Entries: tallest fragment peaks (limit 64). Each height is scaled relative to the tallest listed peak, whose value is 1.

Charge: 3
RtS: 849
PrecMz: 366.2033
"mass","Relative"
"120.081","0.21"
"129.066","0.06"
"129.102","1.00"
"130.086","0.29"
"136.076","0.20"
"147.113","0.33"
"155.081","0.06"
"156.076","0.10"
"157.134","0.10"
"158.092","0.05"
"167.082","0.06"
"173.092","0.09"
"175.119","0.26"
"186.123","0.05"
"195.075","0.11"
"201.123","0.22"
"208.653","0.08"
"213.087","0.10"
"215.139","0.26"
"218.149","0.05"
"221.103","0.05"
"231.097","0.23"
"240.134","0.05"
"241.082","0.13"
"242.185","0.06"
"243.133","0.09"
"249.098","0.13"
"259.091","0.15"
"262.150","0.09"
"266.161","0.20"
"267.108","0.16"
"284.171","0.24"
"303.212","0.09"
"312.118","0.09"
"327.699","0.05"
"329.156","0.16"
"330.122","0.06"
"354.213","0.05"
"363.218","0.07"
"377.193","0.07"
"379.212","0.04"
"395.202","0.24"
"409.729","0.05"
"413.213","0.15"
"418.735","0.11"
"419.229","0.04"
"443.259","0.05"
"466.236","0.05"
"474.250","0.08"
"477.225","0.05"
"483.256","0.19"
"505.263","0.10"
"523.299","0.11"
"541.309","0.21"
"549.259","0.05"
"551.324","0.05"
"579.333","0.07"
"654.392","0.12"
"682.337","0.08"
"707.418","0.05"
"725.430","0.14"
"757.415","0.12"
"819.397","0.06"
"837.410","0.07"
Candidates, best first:
#1 LEEALKEHK (confidence 99%)
Elemental formula: C48H81N13O16
Calculated monoisotopic mass: 1095.5924 Da
Mass error: -4.0 ppm
Explained intensity: 49%
Bonds covered: 7 of 8
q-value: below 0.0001
Protein's organism: Mus musculus
Precursor neutral mass: 1095.588 Da
Order taken from the database: L1-E2
Explained peaks: 147.113 [y1]; 284.171 [y2]; 413.213 [y3]; 541.309 [y4]; 654.392 [y5]; 327.699 [y5²⁺]; 725.430 [y6]; 363.218 [y6²⁺]; 243.133 [b2]; 129.102 [y1-H2O]; 130.086 [y1-NH3]; 266.161 [y2-H2O]; 395.202 [y3-H2O]; 523.299 [y4-H2O]; 262.150 [y4-H2O²⁺]; 707.418 [y6-H2O]; 354.213 [y6-H2O²⁺]; 418.735 [y7-H2O²⁺]; 419.229 [y7-NH3²⁺]; 483.256 [y8-H2O²⁺]; 215.139 [a2]

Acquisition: The sample under study is from Mus musculus. For digestion, trypsin was used. Mass spectrometer: Q Exactive HF. Fragmentation method: HCD.